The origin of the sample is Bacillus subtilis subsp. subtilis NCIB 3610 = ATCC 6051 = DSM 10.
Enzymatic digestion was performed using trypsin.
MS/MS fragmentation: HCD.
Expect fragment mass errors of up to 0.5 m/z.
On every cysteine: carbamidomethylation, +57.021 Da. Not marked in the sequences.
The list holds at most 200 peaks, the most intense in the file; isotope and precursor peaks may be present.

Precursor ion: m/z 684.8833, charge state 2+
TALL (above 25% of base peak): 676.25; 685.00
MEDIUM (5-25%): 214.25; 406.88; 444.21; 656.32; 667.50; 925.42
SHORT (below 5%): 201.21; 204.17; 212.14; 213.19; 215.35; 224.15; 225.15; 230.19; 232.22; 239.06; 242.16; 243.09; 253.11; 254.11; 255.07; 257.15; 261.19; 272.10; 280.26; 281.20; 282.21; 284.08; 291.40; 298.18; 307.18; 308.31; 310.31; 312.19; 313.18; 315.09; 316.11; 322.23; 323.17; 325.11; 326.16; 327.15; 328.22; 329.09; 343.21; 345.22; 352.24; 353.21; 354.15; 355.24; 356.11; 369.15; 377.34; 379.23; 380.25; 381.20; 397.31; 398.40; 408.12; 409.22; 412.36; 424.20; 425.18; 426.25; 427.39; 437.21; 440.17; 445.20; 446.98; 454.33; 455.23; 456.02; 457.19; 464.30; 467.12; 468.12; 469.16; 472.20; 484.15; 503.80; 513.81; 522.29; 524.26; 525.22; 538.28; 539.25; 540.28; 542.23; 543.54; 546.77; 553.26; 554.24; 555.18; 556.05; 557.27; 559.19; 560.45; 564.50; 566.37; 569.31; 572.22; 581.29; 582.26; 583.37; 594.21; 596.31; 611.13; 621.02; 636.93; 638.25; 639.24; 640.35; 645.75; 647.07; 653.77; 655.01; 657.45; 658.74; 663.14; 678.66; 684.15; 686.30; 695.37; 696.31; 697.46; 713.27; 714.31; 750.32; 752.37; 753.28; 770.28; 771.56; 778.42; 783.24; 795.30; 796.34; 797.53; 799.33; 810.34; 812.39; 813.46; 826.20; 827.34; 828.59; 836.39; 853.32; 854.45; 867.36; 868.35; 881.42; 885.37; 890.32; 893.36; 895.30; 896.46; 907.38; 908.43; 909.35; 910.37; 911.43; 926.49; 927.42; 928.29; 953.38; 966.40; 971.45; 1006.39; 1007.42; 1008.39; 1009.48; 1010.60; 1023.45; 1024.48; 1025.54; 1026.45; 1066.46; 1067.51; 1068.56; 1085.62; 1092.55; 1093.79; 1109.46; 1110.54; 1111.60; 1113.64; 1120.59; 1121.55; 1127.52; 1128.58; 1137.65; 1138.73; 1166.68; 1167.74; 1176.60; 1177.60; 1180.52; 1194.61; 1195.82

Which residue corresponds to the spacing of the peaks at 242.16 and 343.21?
The spacing of 101.05 matches threonine (T), whose residue mass is 101.05.

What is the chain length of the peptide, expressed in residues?
A total of 12 residues.

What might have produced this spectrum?
QITVDRPDVIGR
Probability: 0.99

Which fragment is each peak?
676.25 p-H2O^2; 406.88 y(7)^2; 444.21 y(4); 656.32 y(6); 925.42 b(8); 1110.54 y(10)-NH3; 910.37 y(8)-NH3; 908.43 b(8)-NH3; 242.16 b(2); 445.20 y(4) 13C; 326.16 b(3)-NH3; 926.49 b(8) 13C; 1111.60 y(10)-NH3 13C; 232.22 y(2); 1194.61 b(11); 1009.48 y(9)-NH3; 325.11 b(3)-H2O; 657.45 y(6) 13C; 539.25 b(5)-H2O; 224.15 b(2)-H2O; 1007.42 b(9)-NH3; 345.22 y(3); 713.27 b(6); 343.21 b(3); 1024.48 b(9); 812.39 y(7); 907.38 b(8)-H2O; 328.22 y(3)-NH3; 911.43 y(8)-NH3 13C; 425.18 b(4)-NH3; 696.31 b(6)-NH3; 909.35 b(8)-NH3 13C; 542.23 y(5)-NH3; 559.19 y(5); 1127.52 y(10); 1010.60 y(9)-NH3 13C; 1120.59 b(10)-NH3; 424.20 b(4)-H2O; 1008.39 b(9)-NH3 13C; 1025.54 b(9) 13C; 714.31 b(6) 13C; 1121.55 b(10)-NH3 13C; 813.46 y(7) 13C; 1128.58 y(10) 13C; 697.46 b(6)-NH3 13C

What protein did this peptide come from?
ATP-dependent zinc metalloprotease FtsH (ftsH, P37476), residues 325 to 336.